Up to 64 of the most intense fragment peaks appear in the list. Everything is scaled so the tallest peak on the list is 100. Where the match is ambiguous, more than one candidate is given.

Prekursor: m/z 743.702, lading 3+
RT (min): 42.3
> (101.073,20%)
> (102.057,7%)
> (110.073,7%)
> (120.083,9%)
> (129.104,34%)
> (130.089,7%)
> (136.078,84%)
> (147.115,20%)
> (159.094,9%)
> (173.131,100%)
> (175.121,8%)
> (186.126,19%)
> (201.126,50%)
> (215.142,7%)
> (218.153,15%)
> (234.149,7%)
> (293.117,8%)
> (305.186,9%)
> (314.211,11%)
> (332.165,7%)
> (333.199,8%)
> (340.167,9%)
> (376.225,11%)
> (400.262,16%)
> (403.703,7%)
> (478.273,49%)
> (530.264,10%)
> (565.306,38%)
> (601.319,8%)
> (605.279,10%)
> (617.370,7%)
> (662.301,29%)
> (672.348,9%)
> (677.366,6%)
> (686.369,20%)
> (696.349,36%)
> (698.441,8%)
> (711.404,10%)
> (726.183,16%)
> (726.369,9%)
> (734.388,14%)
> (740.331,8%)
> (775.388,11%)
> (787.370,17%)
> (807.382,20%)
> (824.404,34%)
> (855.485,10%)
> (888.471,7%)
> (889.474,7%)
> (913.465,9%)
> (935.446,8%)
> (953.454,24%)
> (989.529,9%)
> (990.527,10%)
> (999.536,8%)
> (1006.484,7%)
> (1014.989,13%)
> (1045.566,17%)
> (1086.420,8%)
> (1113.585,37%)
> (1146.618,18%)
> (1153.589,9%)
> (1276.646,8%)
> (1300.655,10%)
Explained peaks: 147.115 y1; 218.153 y2; 478.273 y4; 565.306 y5; 696.349 y6; 824.404 y7; 953.454 y8; 1014.989 y18++; 201.126 b2; 314.211 b3; 855.485 b8; 999.536 b10; 1113.585 b11; 1276.646 b12; 1006.484 b18++; 129.104 y1-H2O; 130.089 y1-NH3; 340.167 y6-NH3++; 807.382 y7-NH3; 403.703 y7-H2O++; 935.446 y8-H2O; 173.131 a2; 293.117 internal YE; 332.165 internal PYA; 101.073 imm(Q); 102.057 imm(E); 110.073 imm(H); 136.078 imm(Y)
Rank 1: TVILAHGYSGNYEQMSPYAK
Match probability: 0.99
PTMs: none
Monoisotopic mass: 2228.0572 Da
Bonds covered: 12 of 19
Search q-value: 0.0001
Measured neutral mass: 2228.084 Da
Residues whose order the peaks leave open: T1-V2, L4-Y8, S9-G10, P17-Y18

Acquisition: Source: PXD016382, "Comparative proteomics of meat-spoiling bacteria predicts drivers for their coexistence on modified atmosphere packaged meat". Experimental condition: material: bacterial cells; medium: meat simulation medium; time: exponential growth phase. Digested with trypsin. Instrument: Q Exactive HF-X, HCD.